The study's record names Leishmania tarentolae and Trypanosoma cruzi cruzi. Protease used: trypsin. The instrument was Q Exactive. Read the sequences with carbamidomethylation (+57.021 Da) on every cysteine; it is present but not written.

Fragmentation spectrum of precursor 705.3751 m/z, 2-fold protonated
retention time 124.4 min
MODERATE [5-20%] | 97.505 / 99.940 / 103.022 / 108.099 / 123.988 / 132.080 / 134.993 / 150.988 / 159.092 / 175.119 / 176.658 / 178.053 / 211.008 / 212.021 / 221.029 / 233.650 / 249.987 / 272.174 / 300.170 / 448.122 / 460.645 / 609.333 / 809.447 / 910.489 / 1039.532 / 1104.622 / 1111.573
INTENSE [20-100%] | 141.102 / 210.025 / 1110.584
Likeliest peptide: LWAETSITGLYR, 99%
Chemical formula: C65H100N16O19 | Monoisotopic mass: 1408.7351 Da | Measured neutral mass: 1408.736 Da
Peak labels:
y10: 1110.58
y8: 910.49
y9: 1039.53
a2: 272.17
b2: 300.17
Imm-W: 159.09
y7: 809.45
y1: 175.12
y5: 609.33